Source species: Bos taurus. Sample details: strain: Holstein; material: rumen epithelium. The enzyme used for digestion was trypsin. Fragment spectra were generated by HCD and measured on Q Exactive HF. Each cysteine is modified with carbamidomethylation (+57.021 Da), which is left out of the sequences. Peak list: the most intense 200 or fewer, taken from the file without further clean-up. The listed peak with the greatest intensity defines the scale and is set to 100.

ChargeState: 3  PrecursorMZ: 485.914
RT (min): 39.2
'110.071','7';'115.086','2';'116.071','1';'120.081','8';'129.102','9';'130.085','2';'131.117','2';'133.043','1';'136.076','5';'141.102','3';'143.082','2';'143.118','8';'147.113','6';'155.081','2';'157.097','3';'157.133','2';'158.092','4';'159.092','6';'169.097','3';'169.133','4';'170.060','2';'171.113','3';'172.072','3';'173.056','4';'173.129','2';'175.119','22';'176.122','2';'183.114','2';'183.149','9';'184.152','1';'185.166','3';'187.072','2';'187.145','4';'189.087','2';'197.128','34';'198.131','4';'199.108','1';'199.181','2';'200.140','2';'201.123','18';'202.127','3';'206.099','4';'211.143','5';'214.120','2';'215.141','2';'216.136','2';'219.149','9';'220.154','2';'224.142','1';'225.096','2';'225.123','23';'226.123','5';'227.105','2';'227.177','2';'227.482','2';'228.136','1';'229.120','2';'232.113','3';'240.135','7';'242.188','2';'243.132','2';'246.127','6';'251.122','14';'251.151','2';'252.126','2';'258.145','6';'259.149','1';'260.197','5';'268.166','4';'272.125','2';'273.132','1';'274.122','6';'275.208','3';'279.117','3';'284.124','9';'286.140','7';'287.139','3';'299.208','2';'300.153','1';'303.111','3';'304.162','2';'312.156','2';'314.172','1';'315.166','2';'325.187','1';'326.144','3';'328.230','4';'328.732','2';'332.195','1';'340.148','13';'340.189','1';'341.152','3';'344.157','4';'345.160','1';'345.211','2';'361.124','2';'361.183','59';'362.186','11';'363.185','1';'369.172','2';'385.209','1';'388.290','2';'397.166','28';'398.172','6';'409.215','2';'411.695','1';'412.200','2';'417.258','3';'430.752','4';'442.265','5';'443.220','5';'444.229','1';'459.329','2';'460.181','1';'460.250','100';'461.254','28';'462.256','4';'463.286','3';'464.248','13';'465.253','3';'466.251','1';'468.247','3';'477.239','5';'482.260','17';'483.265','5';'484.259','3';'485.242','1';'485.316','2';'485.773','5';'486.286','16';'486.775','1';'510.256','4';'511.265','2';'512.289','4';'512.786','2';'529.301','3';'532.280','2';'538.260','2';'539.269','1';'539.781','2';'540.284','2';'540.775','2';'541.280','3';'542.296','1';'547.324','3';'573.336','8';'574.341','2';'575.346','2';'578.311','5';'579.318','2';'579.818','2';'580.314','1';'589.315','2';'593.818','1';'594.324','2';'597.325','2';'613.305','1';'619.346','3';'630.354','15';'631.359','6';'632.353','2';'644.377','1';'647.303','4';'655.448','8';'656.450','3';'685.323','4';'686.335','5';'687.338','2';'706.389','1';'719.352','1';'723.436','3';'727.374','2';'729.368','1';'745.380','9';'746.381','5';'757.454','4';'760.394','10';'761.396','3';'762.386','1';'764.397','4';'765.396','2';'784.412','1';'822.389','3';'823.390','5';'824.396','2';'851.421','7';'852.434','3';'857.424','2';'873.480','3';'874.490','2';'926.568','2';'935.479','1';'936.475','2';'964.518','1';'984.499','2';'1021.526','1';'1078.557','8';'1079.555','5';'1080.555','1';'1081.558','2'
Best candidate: MFVGGLSWDTSKK
Confidence: probable, 90%
Modifications: none | Formula: C66H102N16O19S | Calculated mass: 1454.7228 Da | Bonds covered: 10 of 12 | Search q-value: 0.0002 | From protein: Heterogeneous nuclear ribonucleoprotein A/B (HNRNPAB, A0A3Q1LZD9) | Protein positions: 72-84 | Species: Bos taurus | Precursor neutral mass: 1454.720 Da | Residues the ladder does not order: M1-F2, T10-S11
Annotation: 251.122 = a2, 129.102 = y1-H2O, 120.081 = imm. F, 1078.557 = y10, 851.421 = y7, 147.113 = y1, 159.092 = imm. W, 578.311 = y5, 1079.555 = y10 13C, 764.397 = y6, 279.117 = b2, 463.286 = y4, 275.208 = y2, 539.781 = y10²⁺, 130.085 = y1-NH3, 252.126 = a2 13C, 765.396 = y6 13C, 345.211 = y3-NH3, 589.315 = y11²⁺, 540.284 = y10²⁺ 13C, 579.318 = y5 13C, 1080.555 = y10 13C2, 1021.526 = y9, 964.518 = y8